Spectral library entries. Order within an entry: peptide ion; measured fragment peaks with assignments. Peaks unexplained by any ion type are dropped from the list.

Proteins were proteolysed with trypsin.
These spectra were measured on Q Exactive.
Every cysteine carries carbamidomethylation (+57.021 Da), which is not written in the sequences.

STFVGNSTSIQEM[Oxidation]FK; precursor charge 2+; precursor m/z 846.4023
171.076 <13> b2-H2O+
189.086 <6> b2+
201.122 <5> int(SI)
219.148 <33> int(FV-CO)
247.143 <16> int(FV)
318.143 <100> b3-H2O+
336.153 <27> b3+
441.216 <7> y3+
506.255 <4> y4-CH4SO+
570.259 <15> y4+
634.312 <6> y5-CH4SO+
681.284 <7> y5-NH3+
698.313 <26> y5+
811.387 <5> y6+
834.427 <6> y7-CH4SO+
898.424 <17> y7+
999.473 <17> y8+
1086.503 <17> y9+
1200.557 <6> y10+
1257.576 <50> y11+
Confidence: 0.99